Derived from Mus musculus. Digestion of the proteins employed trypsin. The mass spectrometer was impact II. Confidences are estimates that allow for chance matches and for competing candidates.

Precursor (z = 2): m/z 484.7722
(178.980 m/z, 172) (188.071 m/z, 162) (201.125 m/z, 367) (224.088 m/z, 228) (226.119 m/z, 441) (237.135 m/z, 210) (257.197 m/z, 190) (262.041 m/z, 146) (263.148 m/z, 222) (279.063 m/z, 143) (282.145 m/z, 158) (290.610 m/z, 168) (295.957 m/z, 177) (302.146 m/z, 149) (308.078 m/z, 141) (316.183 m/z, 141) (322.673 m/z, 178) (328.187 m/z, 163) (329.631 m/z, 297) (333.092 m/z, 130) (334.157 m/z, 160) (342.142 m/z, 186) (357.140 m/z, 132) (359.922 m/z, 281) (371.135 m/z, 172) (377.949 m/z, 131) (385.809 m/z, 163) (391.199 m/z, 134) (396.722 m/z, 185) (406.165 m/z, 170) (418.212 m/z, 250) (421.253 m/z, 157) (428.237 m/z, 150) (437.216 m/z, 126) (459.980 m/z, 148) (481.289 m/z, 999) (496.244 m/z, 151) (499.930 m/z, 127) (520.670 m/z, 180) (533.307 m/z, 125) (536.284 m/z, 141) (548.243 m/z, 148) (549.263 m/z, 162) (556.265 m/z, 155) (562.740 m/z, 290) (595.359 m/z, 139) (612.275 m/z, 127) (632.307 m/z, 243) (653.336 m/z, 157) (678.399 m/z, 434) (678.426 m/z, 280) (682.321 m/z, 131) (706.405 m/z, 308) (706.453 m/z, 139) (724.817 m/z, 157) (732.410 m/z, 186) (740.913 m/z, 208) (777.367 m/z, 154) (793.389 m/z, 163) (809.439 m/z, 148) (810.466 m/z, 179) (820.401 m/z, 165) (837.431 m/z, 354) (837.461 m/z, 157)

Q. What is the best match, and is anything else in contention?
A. RIPGGPQMI
How sure: 0.95

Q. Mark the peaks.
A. 263.148 = y2; 391.199 = y3; 481.289 = b5; 682.321 = y7-NH3; 706.405 = b7; 820.401 = b8-NH3; 837.431 = b8

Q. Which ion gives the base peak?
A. The identity of the m/z 481.289 peak is b5: the first 5 residues (RIPGG), charge 1+.

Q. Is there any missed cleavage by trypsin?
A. The count is 1, after R1.

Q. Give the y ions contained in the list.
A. y2 and y3.